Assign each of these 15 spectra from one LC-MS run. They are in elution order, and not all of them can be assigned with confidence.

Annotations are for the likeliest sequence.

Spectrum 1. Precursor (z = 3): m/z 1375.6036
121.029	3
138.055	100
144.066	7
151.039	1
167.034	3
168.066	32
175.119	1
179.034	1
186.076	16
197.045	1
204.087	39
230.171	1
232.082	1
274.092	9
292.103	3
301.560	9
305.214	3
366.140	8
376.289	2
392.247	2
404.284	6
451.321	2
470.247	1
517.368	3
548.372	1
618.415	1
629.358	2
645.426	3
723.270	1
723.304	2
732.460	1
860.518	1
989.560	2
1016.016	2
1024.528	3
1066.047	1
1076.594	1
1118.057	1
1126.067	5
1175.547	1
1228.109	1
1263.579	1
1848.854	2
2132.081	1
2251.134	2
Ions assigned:
175.119: y1 +R
470.247: y4 +HTG
404.284: b1 +[+304.2071]-V
517.368: b2 +L
618.415: b3 +T
732.460: b4 +N
860.518: b5 +Q
989.560: b6 +E
1076.594: b7 +S
376.289: a1
138.055: HexNAc fragment oxonium
144.066: HexNAc fragment oxonium
168.066: HexNAc-2H2O oxonium
186.076: HexNAc-H2O oxonium
204.087: HexNAc oxonium
274.092: NeuAc-H2O oxonium
292.103: NeuAc oxonium
366.140: HexHexNAc oxonium
1024.528: Y0^2
1126.067: Y1^2
2251.134: Y1
305.214: whole tag
Call: [+304.2071]-VLTNQESPYQN[+2075.7299]HTGR as its M+1 isotope [0.90]
Modifications: a TMTpro tag on the N-terminus and an N-glycan of composition HexNAc4Hex6NeuAc1 on N11; Formula: C160[13C]7H268N30[15N]2O87; Share of listed intensity explained: 84%; Bond coverage: 9 of 14; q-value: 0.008; Taxon: Mus musculus

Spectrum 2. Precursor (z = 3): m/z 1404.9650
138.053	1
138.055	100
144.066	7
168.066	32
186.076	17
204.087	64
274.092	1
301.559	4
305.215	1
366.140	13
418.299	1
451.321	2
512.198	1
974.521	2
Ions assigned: none
Call: unidentified

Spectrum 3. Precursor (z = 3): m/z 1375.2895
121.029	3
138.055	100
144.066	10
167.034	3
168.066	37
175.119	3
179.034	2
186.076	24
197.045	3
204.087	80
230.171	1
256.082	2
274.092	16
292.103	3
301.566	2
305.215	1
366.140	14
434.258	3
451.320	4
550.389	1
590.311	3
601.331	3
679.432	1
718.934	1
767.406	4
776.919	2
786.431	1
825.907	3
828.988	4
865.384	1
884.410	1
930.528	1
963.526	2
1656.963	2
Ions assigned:
451.320: y1 +K[+304.2071]
550.389: y2 +V
679.432: y3 +E
138.055: HexNAc fragment oxonium
144.066: HexNAc fragment oxonium
168.066: HexNAc-2H2O oxonium
186.076: HexNAc-H2O oxonium
204.087: HexNAc oxonium
366.140: HexHexNAc oxonium
828.988: Y1^2
930.528: Y2^2
1656.963: Y1
305.215: whole tag
Call: [+304.2071]-ANATIEVK[+304.2071] carrying about 2670 Da of N-glycan of unsettled composition [0.90]

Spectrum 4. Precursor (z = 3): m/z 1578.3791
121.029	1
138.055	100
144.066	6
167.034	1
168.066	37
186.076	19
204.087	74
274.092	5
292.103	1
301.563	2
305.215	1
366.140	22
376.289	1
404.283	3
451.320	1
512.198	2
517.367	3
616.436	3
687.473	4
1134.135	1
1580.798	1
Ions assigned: none
Call: no confident match

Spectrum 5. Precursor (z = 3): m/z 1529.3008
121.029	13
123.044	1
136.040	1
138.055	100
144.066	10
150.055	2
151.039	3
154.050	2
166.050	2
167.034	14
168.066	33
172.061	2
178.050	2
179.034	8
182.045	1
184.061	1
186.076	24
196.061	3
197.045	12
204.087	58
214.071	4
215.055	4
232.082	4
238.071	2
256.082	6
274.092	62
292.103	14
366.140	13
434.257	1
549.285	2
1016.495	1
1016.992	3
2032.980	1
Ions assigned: none
Call: none found

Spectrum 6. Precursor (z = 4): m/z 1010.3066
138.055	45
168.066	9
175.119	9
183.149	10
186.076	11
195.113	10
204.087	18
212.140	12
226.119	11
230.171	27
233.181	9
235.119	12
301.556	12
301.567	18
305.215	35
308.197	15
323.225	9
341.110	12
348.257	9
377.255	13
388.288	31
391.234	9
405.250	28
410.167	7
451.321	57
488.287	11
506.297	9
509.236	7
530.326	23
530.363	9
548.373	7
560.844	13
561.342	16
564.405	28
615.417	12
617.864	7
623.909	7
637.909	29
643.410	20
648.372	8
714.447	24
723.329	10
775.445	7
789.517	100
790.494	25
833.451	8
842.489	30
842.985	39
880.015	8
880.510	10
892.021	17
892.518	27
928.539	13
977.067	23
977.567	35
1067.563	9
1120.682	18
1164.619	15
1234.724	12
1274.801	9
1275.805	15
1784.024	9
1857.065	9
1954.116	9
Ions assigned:
451.321: y1 +K[+304.2071]
842.489: y12^2
892.021: y13^2 +V
977.067: y15^2 +VA
138.055: HexNAc fragment oxonium
168.066: HexNAc-2H2O oxonium
186.076: HexNAc-H2O oxonium
204.087: HexNAc oxonium
892.518: Y2^4
1784.024: Y2^2
1857.065: Y2+Fuc^2
305.215: whole tag
842.985: y12^2 isotope
977.567: y15^2 isotope
Call: [+304.2071]-LM[+15.9949]GPK[+304.2071]GVAVDRNGHIIVVDNK[+304.2071] with an N-glycan of about 876 Da, composition not settled, taking the precursor as the M+1 isotope peak [0.90]

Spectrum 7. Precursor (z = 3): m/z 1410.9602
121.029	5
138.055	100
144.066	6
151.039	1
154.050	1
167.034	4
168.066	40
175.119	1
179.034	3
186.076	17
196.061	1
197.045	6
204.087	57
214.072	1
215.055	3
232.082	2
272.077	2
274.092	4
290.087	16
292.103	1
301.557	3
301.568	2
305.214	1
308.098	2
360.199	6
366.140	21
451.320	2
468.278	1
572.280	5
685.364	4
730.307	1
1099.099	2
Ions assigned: none
Call: unidentified

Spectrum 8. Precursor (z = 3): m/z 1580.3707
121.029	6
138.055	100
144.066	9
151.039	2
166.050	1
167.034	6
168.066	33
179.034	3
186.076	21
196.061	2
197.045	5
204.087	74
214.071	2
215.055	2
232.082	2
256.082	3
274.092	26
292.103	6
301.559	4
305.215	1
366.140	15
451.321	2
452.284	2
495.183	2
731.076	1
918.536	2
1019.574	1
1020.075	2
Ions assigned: none
Call: none found

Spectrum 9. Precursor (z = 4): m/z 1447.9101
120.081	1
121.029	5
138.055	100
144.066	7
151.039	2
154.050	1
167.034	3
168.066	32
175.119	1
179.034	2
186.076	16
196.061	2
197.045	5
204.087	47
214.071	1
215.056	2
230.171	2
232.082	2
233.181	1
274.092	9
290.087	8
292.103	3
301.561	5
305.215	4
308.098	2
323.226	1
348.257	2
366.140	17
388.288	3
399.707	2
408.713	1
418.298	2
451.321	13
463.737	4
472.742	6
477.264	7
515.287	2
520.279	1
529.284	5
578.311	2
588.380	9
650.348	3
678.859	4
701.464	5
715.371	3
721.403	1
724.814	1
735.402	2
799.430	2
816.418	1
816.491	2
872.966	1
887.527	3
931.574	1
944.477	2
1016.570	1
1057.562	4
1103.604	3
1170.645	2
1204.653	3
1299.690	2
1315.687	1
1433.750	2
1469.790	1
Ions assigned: none
Call: no peptide assigned

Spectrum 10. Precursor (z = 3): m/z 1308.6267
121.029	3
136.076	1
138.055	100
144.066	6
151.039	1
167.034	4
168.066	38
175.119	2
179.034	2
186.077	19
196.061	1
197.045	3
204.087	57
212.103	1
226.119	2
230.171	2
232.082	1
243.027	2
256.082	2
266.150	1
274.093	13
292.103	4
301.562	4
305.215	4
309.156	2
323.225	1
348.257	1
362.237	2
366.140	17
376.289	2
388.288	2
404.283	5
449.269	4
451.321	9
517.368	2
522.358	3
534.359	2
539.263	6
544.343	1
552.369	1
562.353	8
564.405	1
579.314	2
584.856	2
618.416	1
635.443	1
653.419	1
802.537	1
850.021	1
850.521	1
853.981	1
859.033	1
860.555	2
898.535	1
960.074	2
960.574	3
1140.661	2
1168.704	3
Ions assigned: none
Call: unknown

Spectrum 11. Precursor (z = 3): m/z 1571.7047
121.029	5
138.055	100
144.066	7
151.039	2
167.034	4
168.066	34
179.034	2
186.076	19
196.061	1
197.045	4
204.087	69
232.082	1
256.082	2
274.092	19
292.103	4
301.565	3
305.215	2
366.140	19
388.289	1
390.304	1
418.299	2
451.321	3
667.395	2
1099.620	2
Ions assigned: none
Call: not identified

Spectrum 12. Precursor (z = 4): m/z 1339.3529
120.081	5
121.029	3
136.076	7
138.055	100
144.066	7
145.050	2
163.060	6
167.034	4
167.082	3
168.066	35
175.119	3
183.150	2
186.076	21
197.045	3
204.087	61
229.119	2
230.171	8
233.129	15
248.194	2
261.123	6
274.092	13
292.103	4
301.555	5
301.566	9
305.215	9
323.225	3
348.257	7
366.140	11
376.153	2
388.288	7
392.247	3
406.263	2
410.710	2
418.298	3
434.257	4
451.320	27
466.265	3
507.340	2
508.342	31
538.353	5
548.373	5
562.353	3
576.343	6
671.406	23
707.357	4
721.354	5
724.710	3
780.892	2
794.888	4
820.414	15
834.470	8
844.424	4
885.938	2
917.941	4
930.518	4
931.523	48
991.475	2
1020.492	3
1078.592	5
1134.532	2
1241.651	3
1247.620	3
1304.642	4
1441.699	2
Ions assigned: none
Call: no peptide assigned

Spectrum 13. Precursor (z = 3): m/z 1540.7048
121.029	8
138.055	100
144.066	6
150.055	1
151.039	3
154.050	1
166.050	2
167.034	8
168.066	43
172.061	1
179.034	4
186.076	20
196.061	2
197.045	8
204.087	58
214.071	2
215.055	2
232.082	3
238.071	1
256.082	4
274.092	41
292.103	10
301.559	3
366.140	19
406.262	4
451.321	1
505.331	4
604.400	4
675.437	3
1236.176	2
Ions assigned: none
Call: no peptide assigned

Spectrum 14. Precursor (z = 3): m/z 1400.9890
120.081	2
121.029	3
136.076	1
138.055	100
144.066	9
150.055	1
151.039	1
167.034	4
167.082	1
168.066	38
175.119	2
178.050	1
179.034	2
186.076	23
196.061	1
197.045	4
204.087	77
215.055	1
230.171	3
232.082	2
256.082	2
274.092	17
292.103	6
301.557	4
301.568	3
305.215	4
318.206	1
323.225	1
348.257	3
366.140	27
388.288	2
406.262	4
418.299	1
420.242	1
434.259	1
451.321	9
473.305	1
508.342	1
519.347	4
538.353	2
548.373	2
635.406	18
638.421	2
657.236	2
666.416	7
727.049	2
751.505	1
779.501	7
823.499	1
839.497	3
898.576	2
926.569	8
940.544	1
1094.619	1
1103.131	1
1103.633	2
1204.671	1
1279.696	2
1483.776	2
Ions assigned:
451.321: y1 +K[+304.2071]
538.353: y2 +S
635.406: y3 +P
318.206: y3^2
839.497: y5 +GF
940.544: y6 +T
1279.696: y9 +PNQ
406.262: b1 +[+304.2071]-T
519.347: b2 +L
666.416: b3 +F
779.501: b4 +L
926.569: b5 +F
638.421: a3
751.505: a4
898.576: a5
138.055: HexNAc fragment oxonium
144.066: HexNAc fragment oxonium
168.066: HexNAc-2H2O oxonium
186.076: HexNAc-H2O oxonium
204.087: HexNAc oxonium
274.092: NeuAc-H2O oxonium
292.103: NeuAc oxonium
366.140: HexHexNAc oxonium
657.236: HexHexNAcNeuAc oxonium
1103.131: Y0^2
1204.671: Y1^2
120.081: immonium F
305.215: whole tag
1103.633: Y0^2 isotope
Call: [+304.2071]-TLFLFPN[+1993.6768]QTGFPSK[+304.2071] as its M+2 isotope [0.90]
Modifications: a TMTpro tag on the N-terminus, an N-glycan of composition HexNAc2Hex8NeuAc1 on N7 and a TMTpro tag on K14; Formula: C168[13C]14H286N22[15N]4O84; Share of listed intensity explained: 87%; Bond coverage: 10 of 13; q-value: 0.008; Taxon: Mus musculus

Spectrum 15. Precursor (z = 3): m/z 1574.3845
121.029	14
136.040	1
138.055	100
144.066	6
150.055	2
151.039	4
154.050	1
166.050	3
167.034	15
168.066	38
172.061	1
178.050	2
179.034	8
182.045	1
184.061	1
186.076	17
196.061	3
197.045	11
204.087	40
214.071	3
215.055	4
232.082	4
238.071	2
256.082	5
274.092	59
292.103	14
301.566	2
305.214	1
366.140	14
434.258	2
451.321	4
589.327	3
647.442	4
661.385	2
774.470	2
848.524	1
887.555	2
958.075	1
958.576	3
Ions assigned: none
Call: no peptide assigned

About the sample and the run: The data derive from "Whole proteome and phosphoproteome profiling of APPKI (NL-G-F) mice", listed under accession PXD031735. Organism: Mus musculus. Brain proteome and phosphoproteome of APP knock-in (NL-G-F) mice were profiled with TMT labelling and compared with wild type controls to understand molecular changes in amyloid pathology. Recorded for this sample: material: brain. Proteolysis was carried out with trypsin. How were the spectra acquired? On Q Exactive HF, using HCD.